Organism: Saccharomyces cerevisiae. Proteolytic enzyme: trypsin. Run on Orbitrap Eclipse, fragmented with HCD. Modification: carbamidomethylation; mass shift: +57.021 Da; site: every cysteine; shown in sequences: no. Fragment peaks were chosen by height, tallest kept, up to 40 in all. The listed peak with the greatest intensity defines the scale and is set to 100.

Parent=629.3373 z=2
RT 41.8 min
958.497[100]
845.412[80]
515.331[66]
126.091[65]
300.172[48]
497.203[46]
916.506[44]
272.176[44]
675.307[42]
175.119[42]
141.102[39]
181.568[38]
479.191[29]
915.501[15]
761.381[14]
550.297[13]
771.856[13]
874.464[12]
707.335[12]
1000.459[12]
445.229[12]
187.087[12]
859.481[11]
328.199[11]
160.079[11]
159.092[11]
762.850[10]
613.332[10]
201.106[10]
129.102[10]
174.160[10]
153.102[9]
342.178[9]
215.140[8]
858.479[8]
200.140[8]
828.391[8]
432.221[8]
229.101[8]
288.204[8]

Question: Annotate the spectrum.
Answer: 175.119 is y1 | 432.221 is y3 | 675.307 is y5 | 845.412 is y6 | 958.497 is y7 | 300.172 is b2 | 828.391 is y6-NH3 | 272.176 is a2 | 126.091 is immonium K(ac)-NH3 | 159.092 is immonium W

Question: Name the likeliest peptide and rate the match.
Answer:
1. LWIK[+42.0106]NEQER | 99%

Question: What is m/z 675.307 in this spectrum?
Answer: m/z 675.307 represents y5, namely the last 5 residues (NEQER), charge 1+.

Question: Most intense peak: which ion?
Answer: The signal at m/z 958.497 is annotated y7: the last 7 residues (IKNEQER), charge 1+.

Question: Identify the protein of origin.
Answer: Pre-mRNA-splicing factor 8 (PRP8, P33334), residues 855 to 863.